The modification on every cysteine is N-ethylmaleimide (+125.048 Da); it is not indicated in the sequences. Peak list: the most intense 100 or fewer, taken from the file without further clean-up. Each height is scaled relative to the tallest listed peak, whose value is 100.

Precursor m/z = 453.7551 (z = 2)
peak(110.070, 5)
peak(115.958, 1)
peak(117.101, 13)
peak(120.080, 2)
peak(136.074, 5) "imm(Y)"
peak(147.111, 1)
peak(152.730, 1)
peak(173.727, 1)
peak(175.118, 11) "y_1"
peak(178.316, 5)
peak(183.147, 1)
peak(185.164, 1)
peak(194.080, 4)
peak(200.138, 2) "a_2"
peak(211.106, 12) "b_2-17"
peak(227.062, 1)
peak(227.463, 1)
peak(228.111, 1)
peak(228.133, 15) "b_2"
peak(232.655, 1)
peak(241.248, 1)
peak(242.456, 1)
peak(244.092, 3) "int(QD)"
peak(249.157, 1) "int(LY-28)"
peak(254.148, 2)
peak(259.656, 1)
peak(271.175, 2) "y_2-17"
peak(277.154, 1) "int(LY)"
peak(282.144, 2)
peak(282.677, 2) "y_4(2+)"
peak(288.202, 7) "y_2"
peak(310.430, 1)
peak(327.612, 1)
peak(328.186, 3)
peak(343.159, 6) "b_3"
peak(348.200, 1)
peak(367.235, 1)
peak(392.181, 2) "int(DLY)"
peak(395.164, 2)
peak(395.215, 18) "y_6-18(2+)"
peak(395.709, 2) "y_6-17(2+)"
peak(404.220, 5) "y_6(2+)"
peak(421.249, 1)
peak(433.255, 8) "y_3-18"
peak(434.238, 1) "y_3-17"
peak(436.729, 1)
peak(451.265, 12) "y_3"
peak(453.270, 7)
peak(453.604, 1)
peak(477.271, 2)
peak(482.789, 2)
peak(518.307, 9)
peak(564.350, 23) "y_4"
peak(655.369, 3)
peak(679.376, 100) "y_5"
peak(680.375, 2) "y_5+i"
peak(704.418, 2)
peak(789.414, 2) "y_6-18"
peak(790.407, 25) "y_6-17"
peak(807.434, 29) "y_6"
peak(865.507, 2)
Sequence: VQDLYLR (0.85) / VQDIYIR (0.10)
Calculated monoisotopic mass: 905.4971 Da; Precursor mass error: -1.6 ppm; Matched intensity: 77%; Backbone bonds with an ion: 6 of 6; Measured neutral mass: 905.496 Da; Specificity: one end was not made by the enzyme; Order not fixed by the main ion series: none

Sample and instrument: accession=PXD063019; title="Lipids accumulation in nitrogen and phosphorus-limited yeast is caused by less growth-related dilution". Species in the dataset: Yarrowia lipolytica and Rhodotorula toruloides. Sample conditions: strain: IFO0880; material: cells; method: label-free data-dependent acquisition, Orbitrap Fusion Lumos. Protease: trypsin. The experiment used HCD for fragmentation.